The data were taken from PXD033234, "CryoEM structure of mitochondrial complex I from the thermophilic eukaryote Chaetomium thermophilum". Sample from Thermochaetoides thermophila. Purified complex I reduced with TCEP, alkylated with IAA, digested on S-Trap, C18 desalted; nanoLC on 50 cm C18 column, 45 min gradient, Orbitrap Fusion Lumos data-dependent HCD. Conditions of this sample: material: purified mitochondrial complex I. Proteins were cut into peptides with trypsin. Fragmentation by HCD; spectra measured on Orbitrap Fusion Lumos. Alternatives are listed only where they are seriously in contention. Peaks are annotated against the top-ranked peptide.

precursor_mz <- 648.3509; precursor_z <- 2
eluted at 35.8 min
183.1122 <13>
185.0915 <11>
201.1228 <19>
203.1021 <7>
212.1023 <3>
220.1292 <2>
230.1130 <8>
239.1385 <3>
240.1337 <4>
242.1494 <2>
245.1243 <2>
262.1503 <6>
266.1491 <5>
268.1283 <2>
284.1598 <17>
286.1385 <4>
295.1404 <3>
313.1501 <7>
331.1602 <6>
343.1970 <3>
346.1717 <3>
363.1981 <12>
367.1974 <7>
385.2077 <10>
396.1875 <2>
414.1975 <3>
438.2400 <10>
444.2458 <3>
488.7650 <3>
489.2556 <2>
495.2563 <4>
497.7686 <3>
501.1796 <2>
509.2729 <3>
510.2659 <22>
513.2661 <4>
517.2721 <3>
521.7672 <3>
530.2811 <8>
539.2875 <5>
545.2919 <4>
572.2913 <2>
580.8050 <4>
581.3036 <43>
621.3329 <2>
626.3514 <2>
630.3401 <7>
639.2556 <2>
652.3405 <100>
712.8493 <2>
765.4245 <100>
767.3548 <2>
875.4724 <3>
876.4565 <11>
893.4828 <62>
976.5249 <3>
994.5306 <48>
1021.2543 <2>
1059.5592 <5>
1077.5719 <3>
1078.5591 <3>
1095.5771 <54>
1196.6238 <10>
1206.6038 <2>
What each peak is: 262.1503 y2 +SR, 363.1981 y3 +T, 510.2659 y4 +F, 581.3036 y5 +A, 652.3405 y6 +A, 765.4245 y7 +L, 893.4828 y8 +Q, 994.5306 y9 +T, 497.7686 y9^2, 1095.5771 y10 +T, 1196.6238 y11 +T, 201.1228 b2 +VT, 245.1243 y2-17, 346.1717 y3-17, 875.4724 y8-18, 876.4565 y8-17, 438.2400 y8-18^2, 976.5249 y9-18, 488.7650 y9-18^2, 489.2556 y9-17^2, 1077.5719 y10-18, 1078.5591 y10-17, 539.2875 y10-18^2, 183.1122 b2-18, 284.1598 b3-18, 385.2077 b4-18, 513.2661 b5-18, 626.3514 b6-18, 185.0915 internal-TT-18, 203.1021 internal-TT, 212.1023 internal-TQ-18, 230.1130 internal-TQ, 242.1494 internal-QL, 313.1501 internal-TTQ-18, 331.1602 internal-TTQ, 343.1970 internal-TQL, 444.2458 internal-TTQL
What it could be:
  VTTTQLAAFTSR, 99%
Mods: none | Theoretical neutral mass: 1294.6881 Da | Precursor error: -0.7 ppm | Cleavages seen: 10 of 11 | Source protein: GRIP domain-containing protein (CTHT_0011310, G0S0U9) | Residues: 413-424 | Taxon: Chaetomium thermophilum | Observed mass: 1294.687 Da | Order taken from the database: S11-R12